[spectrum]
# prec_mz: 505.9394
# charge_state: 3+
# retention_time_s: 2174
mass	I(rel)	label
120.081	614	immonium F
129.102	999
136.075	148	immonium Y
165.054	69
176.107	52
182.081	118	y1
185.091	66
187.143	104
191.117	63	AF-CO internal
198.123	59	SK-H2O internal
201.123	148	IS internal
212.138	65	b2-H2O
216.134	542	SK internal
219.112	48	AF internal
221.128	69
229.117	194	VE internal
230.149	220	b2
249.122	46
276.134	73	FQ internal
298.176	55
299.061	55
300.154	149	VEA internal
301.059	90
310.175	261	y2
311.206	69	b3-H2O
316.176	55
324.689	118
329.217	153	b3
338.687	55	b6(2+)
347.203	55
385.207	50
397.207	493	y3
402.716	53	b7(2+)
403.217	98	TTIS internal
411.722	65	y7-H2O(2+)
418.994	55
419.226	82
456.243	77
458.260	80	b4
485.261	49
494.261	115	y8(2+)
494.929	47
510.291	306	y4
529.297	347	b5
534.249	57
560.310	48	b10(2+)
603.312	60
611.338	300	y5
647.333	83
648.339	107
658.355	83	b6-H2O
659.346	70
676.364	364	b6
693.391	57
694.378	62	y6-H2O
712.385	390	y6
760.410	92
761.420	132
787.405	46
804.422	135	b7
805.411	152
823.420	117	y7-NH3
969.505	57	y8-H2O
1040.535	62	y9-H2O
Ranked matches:
1) TKVEAFQTTISKY: 98%
Modifications: none; Calculated monoisotopic mass: 1514.7981 Da; Explained intensity: 67%; Bonds covered: 11 of 12; Protein match: Proteasome activator complex subunit 2 (PSME2, Q9UL46); Position in protein: 155-167; Protein's organism: Homo sapiens; Order not shown by the fragments: T1-K2

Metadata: Organism(s): Homo sapiens. The experiment used HCD for fragmentation.